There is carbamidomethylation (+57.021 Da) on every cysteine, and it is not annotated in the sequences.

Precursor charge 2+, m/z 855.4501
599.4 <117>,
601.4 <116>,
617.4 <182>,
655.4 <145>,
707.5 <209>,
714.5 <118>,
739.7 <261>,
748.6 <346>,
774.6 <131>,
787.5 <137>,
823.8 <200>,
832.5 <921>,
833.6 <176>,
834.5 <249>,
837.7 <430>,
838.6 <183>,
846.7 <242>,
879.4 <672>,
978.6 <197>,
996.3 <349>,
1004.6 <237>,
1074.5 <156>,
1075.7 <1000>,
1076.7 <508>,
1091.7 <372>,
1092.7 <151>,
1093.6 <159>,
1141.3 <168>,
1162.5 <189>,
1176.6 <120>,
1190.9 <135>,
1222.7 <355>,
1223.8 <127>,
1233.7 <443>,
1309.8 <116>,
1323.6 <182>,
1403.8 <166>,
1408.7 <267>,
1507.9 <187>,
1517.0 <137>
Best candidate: TLTATM(ox)PTYLNALAGR
Conf.: 0.99
Cleavages seen: 7 of 15; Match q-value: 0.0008; From protein: Protein translocase subunit SecA 1 (secA1, A6QF62); Position in protein: 113-128; Taxon: Staphylococcus aureus; Precursor neutral mass: 1708.886 Da; Order not fixed by the main ion series: T1-L2, T3-A4, T8-Y9, N11-R16
Matched peaks:
601.4: y6
617.4: b6-18
714.5: y7 or b7-18
748.6: y14^2
846.7: precursor-18^2
978.6: y9
996.3: b9
1075.7: y10
1076.7: y10 M+1
1091.7: b10-18
1092.7: b10-18 M+1
1222.7: y11
1323.6: y12
1507.9: a15

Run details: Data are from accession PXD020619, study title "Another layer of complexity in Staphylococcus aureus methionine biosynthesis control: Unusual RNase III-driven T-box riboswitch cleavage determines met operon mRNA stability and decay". Source organism: Staphylococcus aureus subsp. aureus str. Newman. The enzyme used for digestion was trypsin. Fragmentation was carried out by CID. Fragment tolerance: 0.5 m/z.